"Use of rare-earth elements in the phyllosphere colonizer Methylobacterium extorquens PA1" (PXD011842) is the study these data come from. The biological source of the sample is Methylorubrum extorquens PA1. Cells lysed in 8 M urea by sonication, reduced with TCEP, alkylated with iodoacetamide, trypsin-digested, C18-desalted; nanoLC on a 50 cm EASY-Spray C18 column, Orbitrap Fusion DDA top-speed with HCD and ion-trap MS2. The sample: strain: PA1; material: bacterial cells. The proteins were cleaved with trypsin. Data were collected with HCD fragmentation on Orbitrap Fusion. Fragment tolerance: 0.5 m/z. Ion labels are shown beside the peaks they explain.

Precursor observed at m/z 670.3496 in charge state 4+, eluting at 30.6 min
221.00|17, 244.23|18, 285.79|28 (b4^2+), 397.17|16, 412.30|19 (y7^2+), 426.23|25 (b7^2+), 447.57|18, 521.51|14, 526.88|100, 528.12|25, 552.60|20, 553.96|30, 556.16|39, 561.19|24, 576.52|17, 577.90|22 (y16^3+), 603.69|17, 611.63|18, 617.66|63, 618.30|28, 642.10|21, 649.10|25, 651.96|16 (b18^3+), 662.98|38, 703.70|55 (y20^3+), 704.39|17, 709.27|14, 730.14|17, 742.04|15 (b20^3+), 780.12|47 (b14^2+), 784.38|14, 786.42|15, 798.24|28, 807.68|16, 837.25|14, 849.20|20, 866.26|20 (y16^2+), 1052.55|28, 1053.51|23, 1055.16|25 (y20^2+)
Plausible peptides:
1. RRQEPPSPPPASEEPSLPNRPSPR 0.90
Modified residues: none
Elemental formula: C114H184N38O37
Bond coverage: 7 of 23
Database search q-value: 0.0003
Precursor neutral mass: 2677.369 Da
Residues the ladder does not order: R1-E4, P5-S7, P9-E14, P15-L17, N19-R20, P21-R24